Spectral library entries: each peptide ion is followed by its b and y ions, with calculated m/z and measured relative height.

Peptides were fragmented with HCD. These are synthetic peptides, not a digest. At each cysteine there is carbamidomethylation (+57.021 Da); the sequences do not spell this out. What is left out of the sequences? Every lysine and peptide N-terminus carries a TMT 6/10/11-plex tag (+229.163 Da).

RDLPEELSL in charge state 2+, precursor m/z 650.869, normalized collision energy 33
BEGIN PEAKS
485.264 = 999 <b6 2+>
541.806 = 749 <b7 2+>
585.322 = 656 <b8 2+>
219.134 = 375 <y2>
501.298 = 250 <b2>
420.742 = 219 <b5 2+>
969.520 = 156 <b6>
614.382 = 94 <b3>
132.102 = 62 <y1>
687.356 = 62 <y6>
800.440 = 62 <y7>
1082.604 = 62 <b7>
840.478 = 31 <b5>
END PEAKS

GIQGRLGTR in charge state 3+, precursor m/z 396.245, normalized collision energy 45
BEGIN PEAKS
175.119 = 999 <y1>
287.192 = 619 <b1>
400.276 = 360 <b2>
333.188 = 330 <y3>
446.272 = 250 <y4>
585.356 = 130 <b4>
528.334 = 100 <b3>
602.373 = 90 <y5>
371.232 = 70 <b5 2+>
276.167 = 40 <y2>
END PEAKS

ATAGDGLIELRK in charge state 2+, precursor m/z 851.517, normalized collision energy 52
BEGIN PEAKS
301.207 = 999 <b1>
376.276 = 599 <y1>
402.255 = 420 <b2>
645.341 = 400 <b5>
702.362 = 390 <b6>
530.314 = 120 <b4>
815.446 = 120 <b7>
473.292 = 110 <b3>
645.461 = 110 <y3>
1057.693 = 40 <y7>
532.377 = 30 <y2>
END PEAKS

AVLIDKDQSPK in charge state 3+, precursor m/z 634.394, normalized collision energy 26
BEGIN PEAKS
580.856 = 999 <y6 2+>
607.381 = 949 <b7 2+>
741.471 = 500 <b5>
688.419 = 380 <y4>
714.927 = 250 <b9 2+>
473.328 = 210 <y2>
751.453 = 200 <y9 2+>
800.987 = 200 <y10 2+>
671.411 = 180 <b8 2+>
301.207 = 120 <b1>
400.276 = 100 <b2>
560.361 = 100 <y3>
694.911 = 100 <y8 2+>
513.360 = 90 <b3>
638.369 = 80 <y7 2+>
549.868 = 70 <b6 2+>
626.444 = 50 <b4>
END PEAKS

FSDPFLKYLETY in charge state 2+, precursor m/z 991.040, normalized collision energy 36
BEGIN PEAKS
579.298 = 999 <b3>
1402.782 = 280 <y9>
647.384 = 250 <b7 2+>
849.979 = 200 <b10 2+>
785.458 = 160 <b9 2+>
728.916 = 150 <b8 2+>
936.503 = 130 <b6>
1045.577 = 130 <y6>
377.239 = 110 <b1>
823.419 = 110 <b5>
464.271 = 70 <b2>
1158.661 = 70 <y7>
676.350 = 40 <b4>
900.503 = 40 <b11 2+>
182.081 = 20 <y1>
END PEAKS

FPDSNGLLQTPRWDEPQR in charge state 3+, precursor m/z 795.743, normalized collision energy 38
BEGIN PEAKS
400.230 = 999 <y3>
529.273 = 860 <y4>
377.239 = 830 <b1>
175.119 = 522 <y1>
898.956 = 384 <y15 2+>
1004.995 = 353 <y17 2+>
589.318 = 338 <b3>
928.978 = 338 <b14 2+>
847.415 = 323 <b6>
960.499 = 200 <b7>
790.393 = 138 <b5>
993.500 = 123 <b15 2+>
542.270 = 77 <y8 2+>
830.379 = 77 <y6>
676.350 = 61 <b4>
1073.583 = 61 <b8>
1106.055 = 61 <b17 2+>
644.300 = 46 <y5>
798.418 = 46 <y13 2+>
303.178 = 31 <y2>
592.794 = 31 <y9 2+>
713.365 = 31 <y11 2+>
778.425 = 31 <b12 2+>
956.469 = 31 <y16 2+>
656.823 = 15 <y10 2+>
855.440 = 15 <y14 2+>
1083.533 = 15 <y8>
1201.641 = 15 <b9>
END PEAKS

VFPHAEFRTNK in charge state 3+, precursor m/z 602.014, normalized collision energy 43
BEGIN PEAKS
476.307 = 999 <b2>
329.239 = 909 <b1>
376.276 = 390 <y1>
447.772 = 340 <y5 2+>
355.713 = 320 <b4 2+>
591.366 = 300 <y3>
664.867 = 280 <y9 2+>
573.360 = 190 <b3>
490.319 = 180 <y2>
738.401 = 170 <y10 2+>
455.753 = 110 <b6 2+>
710.419 = 110 <b4>
391.232 = 100 <b5 2+>
616.341 = 100 <y8 2+>
547.811 = 50 <y7 2+>
1328.727 = 50 <y9>
781.456 = 30 <b5>
894.536 = 30 <y5>
1023.578 = 30 <y6>
1094.616 = 30 <y7>
512.293 = 20 <y6 2+>
607.338 = 20 <b8 2+>
910.498 = 20 <b6>
1231.674 = 20 <y8>
END PEAKS

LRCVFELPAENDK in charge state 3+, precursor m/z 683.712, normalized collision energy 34
BEGIN PEAKS
517.786 = 999 <b6 2+>
574.328 = 559 <b7 2+>
451.743 = 490 <y6 2+>
902.478 = 480 <y6>
376.276 = 440 <y1>
1034.565 = 320 <b6>
605.346 = 310 <y3>
734.388 = 270 <y4>
805.425 = 250 <y5>
622.855 = 190 <b8 2+>
658.373 = 170 <b9 2+>
1147.650 = 170 <b7>
722.895 = 130 <b10 2+>
491.303 = 120 <y2>
453.265 = 100 <b5 2+>
837.430 = 90 <b12 2+>
343.254 = 50 <b1>
659.386 = 50 <b3>
1015.562 = 50 <y7>
508.285 = 30 <y7 2+>
905.523 = 30 <b5>
250.181 = 20 <b2 2+>
330.197 = 20 <b3 2+>
379.731 = 20 <b4 2+>
499.355 = 20 <b2>
779.916 = 20 <b11 2+>
303.176 = 10 <y3 2+>
END PEAKS

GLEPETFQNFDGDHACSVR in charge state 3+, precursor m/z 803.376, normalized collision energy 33
BEGIN PEAKS
529.318 = 999 <b3>
729.346 = 529 <y6>
755.414 = 460 <b5>
856.461 = 340 <b6>
901.394 = 280 <y8>
175.119 = 250 <y1>
400.276 = 220 <b2>
592.287 = 220 <y5>
1016.421 = 180 <y9>
521.250 = 140 <y4>
287.192 = 110 <b1>
1277.533 = 110 <y11>
1003.530 = 100 <b7>
1163.490 = 90 <y10>
365.177 = 80 <y6 2+>
361.219 = 70 <y3>
626.371 = 60 <b4>
451.201 = 50 <y8 2+>
1131.588 = 50 <b8>
274.187 = 40 <y2>
508.714 = 30 <y9 2+>
844.373 = 30 <y7>
1245.631 = 30 <b9>
1405.591 = 30 <y12>
639.270 = 20 <y11 2+>
1507.727 = 20 <b11>
181.113 = 10 <y3 2+>
582.249 = 10 <y10 2+>
827.357 = 10 <y14 2+>
END PEAKS

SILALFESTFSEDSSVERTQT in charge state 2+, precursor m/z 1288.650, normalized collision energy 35
BEGIN PEAKS
614.407 = 999 <b4>
907.448 = 759 <y8>
543.370 = 729 <b3>
727.492 = 649 <b5>
430.286 = 629 <b2>
317.202 = 500 <b1>
1003.603 = 380 <b7>
874.560 = 270 <b6>
1573.698 = 230 <y14>
505.273 = 210 <y4>
1238.550 = 180 <y11>
1022.475 = 160 <y9>
1849.809 = 160 <y16>
1090.635 = 140 <b8>
1229.121 = 110 <b20 2+>
1385.618 = 110 <y12>
1702.740 = 110 <y15>
1669.852 = 90 <b13>
1486.666 = 80 <y13>
1114.568 = 60 <b18 2+>
634.315 = 50 <y5>
820.416 = 50 <y7>
END PEAKS

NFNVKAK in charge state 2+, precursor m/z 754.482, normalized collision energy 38
BEGIN PEAKS
376.276 = 999 <y1>
344.213 = 939 <b1>
447.313 = 869 <y2>
605.324 = 819 <b3>
804.571 = 759 <y3>
1061.651 = 519 <b5>
491.282 = 460 <b2>
1164.750 = 430 <y6>
582.879 = 420 <y6 2+>
1017.682 = 370 <y5>
531.329 = 310 <b5 2+>
566.848 = 310 <b6 2+>
1132.688 = 170 <b6>
END PEAKS

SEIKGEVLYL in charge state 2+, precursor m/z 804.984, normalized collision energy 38
BEGIN PEAKS
551.829 = 999 <b6 2+>
601.363 = 819 <b7 2+>
657.905 = 709 <b8 2+>
739.437 = 180 <b9 2+>
446.245 = 120 <b2>
295.165 = 80 <y2>
559.329 = 60 <b3>
317.202 = 50 <b1>
487.308 = 50 <b5 2+>
1102.651 = 50 <b6>
1201.719 = 30 <b7>
1050.640 = 20 <y7>
1314.803 = 20 <b8>
916.587 = 10 <b4>
1163.724 = 10 <y8>
1292.766 = 10 <y9>
END PEAKS

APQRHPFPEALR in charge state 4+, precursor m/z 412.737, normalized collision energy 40
BEGIN PEAKS
341.714 = 999 <b4 2+>
585.336 = 579 <y5>
410.243 = 490 <b5 2+>
301.207 = 450 <b1>
175.119 = 420 <y1>
359.240 = 370 <y3>
488.283 = 370 <y4>
682.420 = 210 <b4>
526.319 = 190 <b3>
293.171 = 100 <y5 2+>
288.203 = 70 <y2>
458.769 = 60 <b6 2+>
532.304 = 50 <b7 2+>
273.831 = 40 <b5 3+>
398.260 = 30 <b2>
732.404 = 30 <y6>
645.351 = 10 <b9 2+>
END PEAKS

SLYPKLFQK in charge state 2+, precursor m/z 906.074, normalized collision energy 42
BEGIN PEAKS
317.202 = 999 <b1>
430.286 = 919 <b2>
593.350 = 579 <b3>
376.276 = 330 <y1>
651.403 = 220 <y3>
1218.797 = 210 <y6>
504.334 = 180 <y2>
764.487 = 140 <y4>
1047.660 = 130 <b5>
609.902 = 120 <y6 2+>
1381.861 = 60 <y7>
524.334 = 50 <b5 2+>
580.876 = 50 <b6 2+>
691.434 = 50 <y7 2+>
1121.745 = 50 <y5>
1160.744 = 50 <b6>
1307.813 = 20 <b7>
END PEAKS